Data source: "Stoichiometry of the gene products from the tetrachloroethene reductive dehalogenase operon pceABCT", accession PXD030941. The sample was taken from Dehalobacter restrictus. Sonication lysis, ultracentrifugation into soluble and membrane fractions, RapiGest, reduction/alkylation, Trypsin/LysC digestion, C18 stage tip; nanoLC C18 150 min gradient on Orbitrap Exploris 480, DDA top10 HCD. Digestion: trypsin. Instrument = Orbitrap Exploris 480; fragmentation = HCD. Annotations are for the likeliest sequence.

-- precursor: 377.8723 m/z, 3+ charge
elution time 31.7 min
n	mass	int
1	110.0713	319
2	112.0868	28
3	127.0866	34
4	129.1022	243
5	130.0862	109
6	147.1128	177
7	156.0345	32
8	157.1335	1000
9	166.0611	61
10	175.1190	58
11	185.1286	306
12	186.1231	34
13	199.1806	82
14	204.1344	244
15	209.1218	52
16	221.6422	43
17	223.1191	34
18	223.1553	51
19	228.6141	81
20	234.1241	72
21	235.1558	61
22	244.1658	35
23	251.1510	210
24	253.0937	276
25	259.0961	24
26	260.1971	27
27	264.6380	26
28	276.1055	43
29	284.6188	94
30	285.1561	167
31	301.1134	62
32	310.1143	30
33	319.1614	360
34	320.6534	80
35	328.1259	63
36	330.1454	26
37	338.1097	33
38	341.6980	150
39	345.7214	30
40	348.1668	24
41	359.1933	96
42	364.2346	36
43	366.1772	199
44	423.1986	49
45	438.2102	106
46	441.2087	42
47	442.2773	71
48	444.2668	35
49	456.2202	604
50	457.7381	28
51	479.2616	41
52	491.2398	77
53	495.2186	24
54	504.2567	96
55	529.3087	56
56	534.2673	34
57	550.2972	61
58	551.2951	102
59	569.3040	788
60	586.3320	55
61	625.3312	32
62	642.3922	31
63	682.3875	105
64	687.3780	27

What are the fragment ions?
175.1190 (y1); 442.2773 (y4); 221.6422 (y4^2+); 529.3087 (y5); 586.3320 (y6); 687.3780 (y7); 223.1191 (b4^2+); 569.3040 (y6-17); 285.1561 (y6-17^2+); 264.6380 (b5-18^2+); 110.0713 (imm H); 112.0868 (imm R-17)

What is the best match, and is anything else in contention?
HVAHTGSPLGR (0.99)
Probable second peptide in the scan: ALLHDGK (2+, m/z 377.22): 147.1128 (y1); 185.1286 (b2); 204.1344 (y2); 319.1614 (y3); 456.2202 (y4); 550.2972 (b5); 682.3875 (y6)